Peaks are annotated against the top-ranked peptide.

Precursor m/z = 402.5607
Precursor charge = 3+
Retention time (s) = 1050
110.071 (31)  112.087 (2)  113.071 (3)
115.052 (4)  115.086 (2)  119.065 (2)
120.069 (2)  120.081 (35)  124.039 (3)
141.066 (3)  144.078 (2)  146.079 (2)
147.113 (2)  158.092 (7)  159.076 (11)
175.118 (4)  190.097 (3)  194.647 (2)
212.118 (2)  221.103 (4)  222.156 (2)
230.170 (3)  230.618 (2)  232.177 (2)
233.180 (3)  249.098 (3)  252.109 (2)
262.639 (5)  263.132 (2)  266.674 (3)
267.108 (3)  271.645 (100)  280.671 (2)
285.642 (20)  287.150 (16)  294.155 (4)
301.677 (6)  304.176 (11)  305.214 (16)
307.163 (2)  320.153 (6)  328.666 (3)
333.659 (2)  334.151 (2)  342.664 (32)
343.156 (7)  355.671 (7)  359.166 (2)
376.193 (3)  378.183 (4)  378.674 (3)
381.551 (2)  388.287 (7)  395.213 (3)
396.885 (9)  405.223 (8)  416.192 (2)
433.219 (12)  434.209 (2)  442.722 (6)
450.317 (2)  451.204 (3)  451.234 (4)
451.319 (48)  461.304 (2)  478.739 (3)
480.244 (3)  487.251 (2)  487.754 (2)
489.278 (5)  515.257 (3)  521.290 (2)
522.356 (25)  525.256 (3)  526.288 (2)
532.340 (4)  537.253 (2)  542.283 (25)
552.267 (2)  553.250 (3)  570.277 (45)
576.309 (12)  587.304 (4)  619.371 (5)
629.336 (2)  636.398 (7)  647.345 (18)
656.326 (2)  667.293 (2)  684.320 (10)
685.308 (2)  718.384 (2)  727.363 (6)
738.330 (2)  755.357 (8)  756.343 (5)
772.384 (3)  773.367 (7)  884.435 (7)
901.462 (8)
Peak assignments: 451.32: y_1 | 522.36: y_2 | 636.40: y_3 | 304.18: b_2 | 433.22: b_3 | 570.28: b_4 | 285.64: b_4++ | 684.32: b_5 | 342.66: b_5++ | 755.36: b_6 | 378.18: b_6++ | 619.37: y_3-NH3 | 521.29: y_6-NH3++ | 287.15: b_2-NH3 | 144.08: b_2-NH3++ | 416.19: b_3-NH3 | 552.27: b_4-H2O | 553.25: b_4-NH3 | 667.29: b_5-NH3 | 333.66: b_5-H2O++ | 334.15: b_5-NH3++ | 738.33: b_6-NH3 | 405.22: a_3 | 542.28: a_4 | 656.33: a_5 | 727.36: a_6 | 396.89: precursor-NH3+++ | 249.10: internal EH-H2O | 252.11: internal HN | 267.11: internal EH | 537.25: internal REHN | 110.07: Imm-H | 112.09: Imm-R-NH3 | 120.08: Imm-F | 305.21: whole tag
Leading candidate: FREHNAK(tmtpro) (0.95)
Mods: a TMTpro tag on K7
Calculated mass: 1204.6637 Da
Precursor error: -2.9 ppm
Cleavages seen: 5 of 6
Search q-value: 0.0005

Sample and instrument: This one is from Homo sapiens. The digestion used trypsin. Note that the data were acquired on Orbitrap Exploris 480 with HCD fragmentation.